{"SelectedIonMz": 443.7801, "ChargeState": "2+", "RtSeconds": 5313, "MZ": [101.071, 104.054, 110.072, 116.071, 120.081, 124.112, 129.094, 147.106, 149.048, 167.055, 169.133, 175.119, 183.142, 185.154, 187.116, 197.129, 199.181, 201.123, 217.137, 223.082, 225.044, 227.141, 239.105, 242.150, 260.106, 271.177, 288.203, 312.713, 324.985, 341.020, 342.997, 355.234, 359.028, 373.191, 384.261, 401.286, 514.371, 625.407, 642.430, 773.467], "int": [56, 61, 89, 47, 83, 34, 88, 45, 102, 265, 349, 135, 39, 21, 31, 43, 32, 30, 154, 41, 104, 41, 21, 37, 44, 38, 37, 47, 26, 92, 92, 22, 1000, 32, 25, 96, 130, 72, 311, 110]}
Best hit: LMQILIR
Match confidence: 0.99
Mods: none
Molecular formula: C40H75N11O9S
Monoisotopic mass: 885.5470 Da
Intensity explained: 31%
Backbone bonds with an ion: 6 of 6
Source protein: Chaperone protein ClpB (clpB, Q9PI02)
Location: 191-197
Taxon: Campylobacter jejuni
Observed mass: 885.546 Da
Residues the ladder does not order: none
Interpreted peaks:
175.119,y1
288.203,y2
401.286,y3
514.371,y4
642.430,y5
773.467,y6
373.191,b3
271.177,y2-NH3
384.261,y3-NH3
625.407,y5-NH3
217.137,a2
355.234,internal QIL
101.071,imm(Q)
104.054,imm(M)

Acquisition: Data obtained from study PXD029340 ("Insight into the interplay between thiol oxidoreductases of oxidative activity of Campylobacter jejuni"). Sample: Campylobacter jejuni subsp. jejuni 81116. The study characterises the oxidative Dsb disulfide-bond system of Campylobacter jejuni, combining structural and biochemical work on two monomeric DsbA proteins. Comparative proteomics of periplasmic extracts compared wild-type cells with a double mutant lacking DsbA1 and C8J_1298, with three biological replicates each, to identify Dsb substrates. Experimental condition: strain: 81116; genome: CP000814; material: cells; extract: periplasmic proteins (osmotic shock, TCA precipitation); medium: BHI with 5% fetal bovine serum; time: 16-18 h; setting: microaerobic, 37 °C. Proteolysis was carried out with trypsin. Spectra from Q Exactive.